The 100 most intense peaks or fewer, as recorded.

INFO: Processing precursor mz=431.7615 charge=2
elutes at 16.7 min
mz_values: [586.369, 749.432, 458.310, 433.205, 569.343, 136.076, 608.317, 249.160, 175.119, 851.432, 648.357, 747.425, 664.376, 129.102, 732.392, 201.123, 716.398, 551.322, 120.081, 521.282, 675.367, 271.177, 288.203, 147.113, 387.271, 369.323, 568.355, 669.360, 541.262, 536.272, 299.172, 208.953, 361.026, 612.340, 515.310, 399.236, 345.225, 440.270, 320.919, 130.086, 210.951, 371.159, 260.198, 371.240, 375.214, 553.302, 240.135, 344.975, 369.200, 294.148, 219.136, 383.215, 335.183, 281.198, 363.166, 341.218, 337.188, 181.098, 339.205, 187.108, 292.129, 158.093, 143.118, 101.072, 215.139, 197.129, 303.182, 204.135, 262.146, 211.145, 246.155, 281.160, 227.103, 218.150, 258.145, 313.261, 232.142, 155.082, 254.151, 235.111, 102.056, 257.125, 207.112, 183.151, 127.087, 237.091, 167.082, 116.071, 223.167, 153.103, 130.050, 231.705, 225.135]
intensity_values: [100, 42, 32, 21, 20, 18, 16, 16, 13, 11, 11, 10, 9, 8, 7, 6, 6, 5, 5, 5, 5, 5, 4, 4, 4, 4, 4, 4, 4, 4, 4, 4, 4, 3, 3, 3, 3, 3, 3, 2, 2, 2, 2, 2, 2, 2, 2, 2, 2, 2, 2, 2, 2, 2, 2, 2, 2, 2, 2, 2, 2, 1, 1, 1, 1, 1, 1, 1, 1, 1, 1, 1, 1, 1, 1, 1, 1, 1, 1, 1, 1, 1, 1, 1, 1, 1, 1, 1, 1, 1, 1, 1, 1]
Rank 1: LYQAVIR
Posterior probability: 99%
Next best: none found
Calculated mass: 861.5072 Da; Error: +1.4 ppm; Matched intensity: 53%; Protein match: Uncharacterized protein (CHLRE_16g678000v5, A0A2K3CV95); Protein positions: 290-296; Neutral mass: 861.508 Da; Residues whose order the peaks leave open: none
Peak labels: 586.369: y5, 749.432: y6, 458.310: y4, 569.343: y5-NH3, 136.076: imm(Y), 249.160: a2, 175.119: y1, 271.177: y2-NH3, 288.203: y2, 387.271: y3, 299.172: QAV internal, 375.214: y6 2+, 363.166: YQA internal, 292.129: YQ internal, 158.093: y1-NH3, 101.072: imm(Q)

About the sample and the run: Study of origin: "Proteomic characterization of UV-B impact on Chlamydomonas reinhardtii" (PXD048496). Organism of origin: Chlamydomonas reinhardtii. Sample conditions: material: cells, membrane-enriched pellet; treatment: control (UV-B blocked); time: 16 h; medium: High Salt Medium. The digestion used trypsin. These spectra were measured on Q Exactive HF.